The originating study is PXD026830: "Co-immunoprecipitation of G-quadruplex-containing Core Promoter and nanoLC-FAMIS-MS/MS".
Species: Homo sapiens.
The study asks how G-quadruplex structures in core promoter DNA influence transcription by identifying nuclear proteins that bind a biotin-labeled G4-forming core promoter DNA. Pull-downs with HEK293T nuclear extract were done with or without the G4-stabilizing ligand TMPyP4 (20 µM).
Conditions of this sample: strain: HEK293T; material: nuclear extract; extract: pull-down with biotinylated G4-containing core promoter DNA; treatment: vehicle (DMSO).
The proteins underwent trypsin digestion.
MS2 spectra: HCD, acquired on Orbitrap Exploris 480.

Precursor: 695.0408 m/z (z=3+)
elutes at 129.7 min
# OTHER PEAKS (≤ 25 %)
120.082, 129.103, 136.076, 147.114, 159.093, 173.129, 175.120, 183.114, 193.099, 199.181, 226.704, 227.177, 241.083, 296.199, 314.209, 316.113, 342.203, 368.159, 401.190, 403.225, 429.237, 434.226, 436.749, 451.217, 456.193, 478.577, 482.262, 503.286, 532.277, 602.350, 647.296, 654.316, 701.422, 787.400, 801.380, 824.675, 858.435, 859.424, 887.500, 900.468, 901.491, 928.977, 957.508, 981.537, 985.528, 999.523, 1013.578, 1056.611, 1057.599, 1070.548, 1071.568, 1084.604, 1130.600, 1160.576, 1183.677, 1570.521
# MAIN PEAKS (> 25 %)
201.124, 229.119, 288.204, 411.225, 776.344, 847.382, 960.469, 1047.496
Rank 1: IISSDRDLLAVVFYGTE[+57.0215]K (prob. 65%)
Precursor neutral mass: 2082.101 Da
Assigned peaks:
* 120.08 = immonium F
* 129.10 = y(1)-H2O
* 136.08 = immonium Y
* 147.11 = y(1)
* 199.18 = a(2)
* 227.18 = b(2)
* 296.20 = b(3)-H2O
* 314.21 = b(3)
* 342.20 = int. DLL
* 401.19 = y(6) 2+
* 434.23 = y(3)
* 654.32 = y(5)
* 787.40 = b(7)
* 801.38 = y(6)
* 900.47 = b(8)
* 928.98 = y(16) 2+
* 985.53 = y(17) 2+
* 999.52 = y(8)
* 1013.58 = b(9)
* 1056.61 = a(10)
* 1070.55 = y(9)
* 1084.60 = b(10)
* 1183.68 = b(11)